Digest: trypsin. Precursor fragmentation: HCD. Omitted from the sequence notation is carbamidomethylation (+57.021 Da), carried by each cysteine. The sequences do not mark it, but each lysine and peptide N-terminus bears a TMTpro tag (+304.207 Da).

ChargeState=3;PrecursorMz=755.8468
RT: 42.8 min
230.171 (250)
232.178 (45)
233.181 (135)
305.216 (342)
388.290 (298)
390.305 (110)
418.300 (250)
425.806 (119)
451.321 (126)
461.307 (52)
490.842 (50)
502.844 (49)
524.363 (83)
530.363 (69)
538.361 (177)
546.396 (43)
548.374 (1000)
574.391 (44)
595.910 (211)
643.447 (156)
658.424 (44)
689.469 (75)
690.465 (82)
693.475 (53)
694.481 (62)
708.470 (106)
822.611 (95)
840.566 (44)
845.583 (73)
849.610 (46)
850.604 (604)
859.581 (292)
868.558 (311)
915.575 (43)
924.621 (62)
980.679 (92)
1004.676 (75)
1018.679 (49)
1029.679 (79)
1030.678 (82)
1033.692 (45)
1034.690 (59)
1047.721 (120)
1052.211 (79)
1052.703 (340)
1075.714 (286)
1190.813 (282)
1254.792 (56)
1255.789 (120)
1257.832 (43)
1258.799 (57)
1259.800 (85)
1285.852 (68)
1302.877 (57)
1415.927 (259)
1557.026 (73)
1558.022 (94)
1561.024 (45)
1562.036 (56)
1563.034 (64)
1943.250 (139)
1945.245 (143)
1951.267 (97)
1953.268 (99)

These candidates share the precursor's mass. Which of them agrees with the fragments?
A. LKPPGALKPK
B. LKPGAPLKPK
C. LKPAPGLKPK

Select B (LKPGAPLKPK).

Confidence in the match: confident
Annotation: 305.216: intact tag; 390.305: a1; 418.300: b1; 425.806: b2^2+; 451.321: y1; 490.842: y3^2+; 502.844: b4^2+; 530.363: y2-18; 538.361: b5^2+; 546.396: internal-LK; 548.374: y2; 595.910: y5^2+; 643.447: internal-PLK; 658.424: internal-KPGA; 708.470: y8^2+; 822.611: a2; 850.604: b2; 859.581: b8^2+; 868.558: internal-PGAPLK; 924.621: y9^2+; 980.679: y3; 1004.676: b4; 1047.721: a5; 1075.714: b5; 1190.813: y5; 1285.852: b7; 1415.927: y8